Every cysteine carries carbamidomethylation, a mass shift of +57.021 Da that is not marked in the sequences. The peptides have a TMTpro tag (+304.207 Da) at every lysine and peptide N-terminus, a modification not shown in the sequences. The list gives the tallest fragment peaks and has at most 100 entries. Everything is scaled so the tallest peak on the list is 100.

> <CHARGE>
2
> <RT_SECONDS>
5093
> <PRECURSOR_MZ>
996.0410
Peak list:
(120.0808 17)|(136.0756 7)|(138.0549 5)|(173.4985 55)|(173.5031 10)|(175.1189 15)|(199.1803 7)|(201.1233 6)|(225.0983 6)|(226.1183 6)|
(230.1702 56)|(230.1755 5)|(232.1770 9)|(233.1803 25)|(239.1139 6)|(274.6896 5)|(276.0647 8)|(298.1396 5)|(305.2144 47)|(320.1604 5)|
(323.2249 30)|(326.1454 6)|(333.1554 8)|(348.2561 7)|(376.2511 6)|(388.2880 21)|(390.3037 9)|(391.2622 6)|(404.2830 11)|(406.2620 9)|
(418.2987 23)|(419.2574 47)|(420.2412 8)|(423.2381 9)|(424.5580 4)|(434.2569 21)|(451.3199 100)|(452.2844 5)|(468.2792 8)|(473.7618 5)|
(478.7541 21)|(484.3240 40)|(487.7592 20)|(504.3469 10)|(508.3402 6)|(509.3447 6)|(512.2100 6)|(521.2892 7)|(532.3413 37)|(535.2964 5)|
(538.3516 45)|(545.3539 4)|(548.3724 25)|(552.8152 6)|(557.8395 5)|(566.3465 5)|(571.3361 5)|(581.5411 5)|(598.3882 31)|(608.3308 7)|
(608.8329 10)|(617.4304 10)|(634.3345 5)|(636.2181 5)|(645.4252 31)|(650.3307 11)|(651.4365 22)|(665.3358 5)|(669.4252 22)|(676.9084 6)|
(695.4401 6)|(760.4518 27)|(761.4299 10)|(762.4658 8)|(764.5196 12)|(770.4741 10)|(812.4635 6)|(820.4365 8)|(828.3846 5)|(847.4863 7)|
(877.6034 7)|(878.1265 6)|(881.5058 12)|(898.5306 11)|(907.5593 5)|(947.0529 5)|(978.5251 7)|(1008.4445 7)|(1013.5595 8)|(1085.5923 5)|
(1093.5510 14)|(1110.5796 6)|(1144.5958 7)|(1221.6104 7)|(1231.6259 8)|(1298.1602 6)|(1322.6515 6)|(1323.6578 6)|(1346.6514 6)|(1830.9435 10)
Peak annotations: y1+ +K (451.3199), y2+ +F (598.3882), y3+ +A (669.4252), y4+ +T (770.4741), y5+ +Q (898.5306), y6+ +D (1013.5595), y7+ +M (1144.5958), y8+ +S (1231.6259), y9+ +D (1346.6514), b1+ +N (419.2574), b2+ +L (532.3413), b3+ +I (645.4252), b4+ +D (760.4518), b5+ +S (847.4863), b6+ +M (978.5251), b7+ +D (1093.5510), b8+ +Q (1221.6104), b9+ +T (1322.6515), y5-NH3+ (881.5058), a1+ (391.2622), a2+ (504.3469), a3+ (617.4304), int. TAF (320.1604), Imm-F (120.0808), tag ion (305.2144), b9+ M+1 (1323.6578)
Sequence: NLIDSMDQTAFK
Confidence: 0.99
PTMs: only the fixed ones
Theoretical neutral mass: 1990.0691 Da
Precursor error: -0.8 ppm
Share of listed intensity explained: 38%
Cleavages seen: 11 of 11
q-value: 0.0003
From protein: Protein kinase C delta type (Prkcd, P09215)
Location: 648-659

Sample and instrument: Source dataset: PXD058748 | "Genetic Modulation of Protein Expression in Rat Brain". organism=Rattus norvegicus. Conditions of this sample: material: whole brain. Protein digestion was performed with trypsin. The peptide ions were fragmented by HCD; the mass spectrometer was Orbitrap Fusion.